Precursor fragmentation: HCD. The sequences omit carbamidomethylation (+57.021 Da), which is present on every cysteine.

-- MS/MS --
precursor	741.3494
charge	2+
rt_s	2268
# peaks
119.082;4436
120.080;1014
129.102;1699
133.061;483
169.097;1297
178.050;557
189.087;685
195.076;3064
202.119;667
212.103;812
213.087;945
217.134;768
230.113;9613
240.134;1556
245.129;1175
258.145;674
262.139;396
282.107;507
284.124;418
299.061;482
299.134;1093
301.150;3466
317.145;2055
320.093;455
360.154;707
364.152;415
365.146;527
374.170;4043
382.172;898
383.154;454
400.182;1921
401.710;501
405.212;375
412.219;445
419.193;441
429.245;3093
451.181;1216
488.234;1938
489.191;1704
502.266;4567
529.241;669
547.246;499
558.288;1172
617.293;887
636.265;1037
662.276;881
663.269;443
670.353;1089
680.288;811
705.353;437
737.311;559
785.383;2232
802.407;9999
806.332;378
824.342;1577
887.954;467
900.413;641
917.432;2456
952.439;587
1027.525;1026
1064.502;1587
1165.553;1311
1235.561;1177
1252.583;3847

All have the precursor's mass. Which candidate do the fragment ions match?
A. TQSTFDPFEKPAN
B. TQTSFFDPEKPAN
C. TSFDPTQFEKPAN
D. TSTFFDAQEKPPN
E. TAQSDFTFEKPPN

A fits best. In terms of matched b and y ions, the counts are 14 for A, 8 for B, 7 for C, 4 for D and 4 for E.

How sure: 0.99
Peak labels:
- 120.080: F immonium
- 133.061: y1
- 169.097: PA internal
- 189.087: ST internal
- 202.119: a2
- 212.103: b2-18
- 213.087: b2-17
- 217.134: PF-28 internal
- 230.113: b2
- 240.134: EK-18 internal
- 245.129: PF internal
- 258.145: EK internal
- 284.124: y3-17
- 299.134: b3-18
- 301.150: y3
- 317.145: b3
- 360.154: FDP internal
- 364.152: TFD internal
- 374.170: PFE internal
- 400.182: b4-18
- 401.710: y7^2
- 405.212: FEK internal
- 412.219: y4-17
- 429.245: y4
- 451.181: STFD internal
- 502.266: PFEK internal
- 547.246: b5-18
- 558.288: y5
- 662.276: b6-18
- 670.353: PFEKPA internal
- 680.288: b6
- 705.353: y6
- 785.383: y7-17
- 802.407: y7
- 900.413: y8-17
- 917.432: y8
- 1064.502: y9
- 1165.553: y10
- 1235.561: y11-17
- 1252.583: y11